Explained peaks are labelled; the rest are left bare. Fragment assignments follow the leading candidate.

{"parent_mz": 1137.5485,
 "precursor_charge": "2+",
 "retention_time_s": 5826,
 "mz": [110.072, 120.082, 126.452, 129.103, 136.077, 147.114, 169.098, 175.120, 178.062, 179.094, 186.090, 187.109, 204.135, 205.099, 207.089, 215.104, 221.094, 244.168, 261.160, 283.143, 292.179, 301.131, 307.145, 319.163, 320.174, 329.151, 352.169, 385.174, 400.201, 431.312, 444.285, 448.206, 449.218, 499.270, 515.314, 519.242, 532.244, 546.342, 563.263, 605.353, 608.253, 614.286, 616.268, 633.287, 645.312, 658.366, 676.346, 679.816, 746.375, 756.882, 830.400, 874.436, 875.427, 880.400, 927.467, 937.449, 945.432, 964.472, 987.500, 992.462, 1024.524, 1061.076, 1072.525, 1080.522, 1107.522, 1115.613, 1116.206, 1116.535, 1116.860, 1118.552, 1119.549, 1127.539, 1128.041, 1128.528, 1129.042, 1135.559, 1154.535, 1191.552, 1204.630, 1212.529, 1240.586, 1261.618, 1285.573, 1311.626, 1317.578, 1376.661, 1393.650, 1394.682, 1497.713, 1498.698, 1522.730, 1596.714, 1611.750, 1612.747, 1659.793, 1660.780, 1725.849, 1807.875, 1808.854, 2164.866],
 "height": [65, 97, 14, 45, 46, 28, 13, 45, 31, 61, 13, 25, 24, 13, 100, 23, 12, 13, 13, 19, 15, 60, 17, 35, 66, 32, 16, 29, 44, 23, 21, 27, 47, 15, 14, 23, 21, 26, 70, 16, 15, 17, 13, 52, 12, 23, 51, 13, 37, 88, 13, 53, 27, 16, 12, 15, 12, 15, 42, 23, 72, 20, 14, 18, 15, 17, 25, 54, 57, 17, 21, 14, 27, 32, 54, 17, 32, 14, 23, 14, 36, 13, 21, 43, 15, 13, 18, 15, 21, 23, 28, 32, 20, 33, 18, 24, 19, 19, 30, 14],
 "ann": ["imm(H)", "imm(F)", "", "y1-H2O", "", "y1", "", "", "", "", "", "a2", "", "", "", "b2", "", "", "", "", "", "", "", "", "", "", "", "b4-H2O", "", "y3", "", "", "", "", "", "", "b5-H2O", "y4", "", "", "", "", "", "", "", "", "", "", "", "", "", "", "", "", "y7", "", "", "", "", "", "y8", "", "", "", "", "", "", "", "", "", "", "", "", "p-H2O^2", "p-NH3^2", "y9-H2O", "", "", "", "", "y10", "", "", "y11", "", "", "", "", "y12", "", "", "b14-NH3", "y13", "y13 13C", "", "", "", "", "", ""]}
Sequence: DVSTFLNWASEPEHDDRKK
P(correct): 99%
Modified residues: none
Molecular formula: C99H148N28O34
Error: +4.9 ppm
Bond coverage: 10 of 18
Protein match: Cytochrome b-c1 complex catalytic subunit, mitochondrial (CYT1, A0A1D8PHA3)
Position in protein: 231-249
Species: Candida albicans
Measured neutral mass: 2273.082 Da
Residues the ladder does not order: D1-V2, S3-L6, S10-E11, E13-D15, R17-K18

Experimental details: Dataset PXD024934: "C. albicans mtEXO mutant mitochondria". Taxonomy: Candida albicans. Conditions of this sample: material: isolated mitochondria; extract: FASP trypsin digest. The digest was prepared with trypsin. The mass spectrometer used was LTQ Orbitrap Elite, with HCD as the fragmentation method.